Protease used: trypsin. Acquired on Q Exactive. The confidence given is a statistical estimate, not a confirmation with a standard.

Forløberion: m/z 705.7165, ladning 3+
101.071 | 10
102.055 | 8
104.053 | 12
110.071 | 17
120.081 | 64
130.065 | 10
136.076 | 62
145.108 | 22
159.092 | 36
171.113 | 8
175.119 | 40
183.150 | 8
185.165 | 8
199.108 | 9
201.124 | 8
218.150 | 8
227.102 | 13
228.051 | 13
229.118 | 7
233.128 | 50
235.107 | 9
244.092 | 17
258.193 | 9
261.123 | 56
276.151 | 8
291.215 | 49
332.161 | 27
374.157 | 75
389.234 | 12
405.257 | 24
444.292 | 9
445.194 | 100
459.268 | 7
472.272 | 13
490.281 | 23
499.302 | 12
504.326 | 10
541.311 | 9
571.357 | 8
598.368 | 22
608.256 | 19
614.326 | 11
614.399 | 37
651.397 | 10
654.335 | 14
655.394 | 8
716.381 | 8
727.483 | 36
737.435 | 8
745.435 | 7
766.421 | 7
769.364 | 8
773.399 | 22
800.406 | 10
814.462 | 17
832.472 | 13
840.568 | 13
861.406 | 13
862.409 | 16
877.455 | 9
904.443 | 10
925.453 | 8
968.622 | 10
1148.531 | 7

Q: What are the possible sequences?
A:
1. (itraq4)-LPSGVFSLEFQDFVNK(itraq4) [0.99]

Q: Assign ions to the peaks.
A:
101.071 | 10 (immonium Q)
102.055 | 8 (immonium E)
104.053 | 12 (unknown)
110.071 | 17 (unknown)
120.081 | 64 (immonium F)
130.065 | 10 (unknown)
136.076 | 62 (unknown)
145.108 | 22 (tag ion)
159.092 | 36 (unknown)
171.113 | 8 (unknown)
175.119 | 40 (unknown)
183.150 | 8 (unknown)
185.165 | 8 (unknown)
199.108 | 9 (unknown)
201.124 | 8 (unknown)
218.150 | 8 (unknown)
227.102 | 13 (unknown)
228.051 | 13 (unknown)
229.118 | 7 (unknown)
233.128 | 50 (unknown)
235.107 | 9 (unknown)
244.092 | 17 (unknown)
258.193 | 9 (b1)
261.123 | 56 (unknown)
276.151 | 8 (unknown)
291.215 | 49 (y1)
332.161 | 27 (unknown)
374.157 | 75 (unknown)
389.234 | 12 (unknown)
405.257 | 24 (y2)
444.292 | 9 (unknown)
445.194 | 100 (unknown)
459.268 | 7 (unknown)
472.272 | 13 (unknown)
490.281 | 23 (unknown)
499.302 | 12 (b4)
504.326 | 10 (y3)
541.311 | 9 (unknown)
571.357 | 8 (unknown)
598.368 | 22 (b5)
608.256 | 19 (unknown)
614.326 | 11 (unknown)
614.399 | 37 (unknown)
651.397 | 10 (y4)
654.335 | 14 (unknown)
655.394 | 8 (unknown)
716.381 | 8 (unknown)
727.483 | 36 (unknown)
737.435 | 8 (unknown)
745.435 | 7 (b6)
766.421 | 7 (y5)
769.364 | 8 (unknown)
773.399 | 22 (unknown)
800.406 | 10 (y12-NH3 2+)
814.462 | 17 (b7-H2O)
832.472 | 13 (b7)
840.568 | 13 (unknown)
861.406 | 13 (unknown)
862.409 | 16 (unknown)
877.455 | 9 (y6-NH3)
904.443 | 10 (unknown)
925.453 | 8 (unknown)
968.622 | 10 (unknown)
1148.531 | 7 (unknown)

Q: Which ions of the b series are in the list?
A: b1, b4, b5, b6 and b7.

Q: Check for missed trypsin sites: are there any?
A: Missed cleavages: none.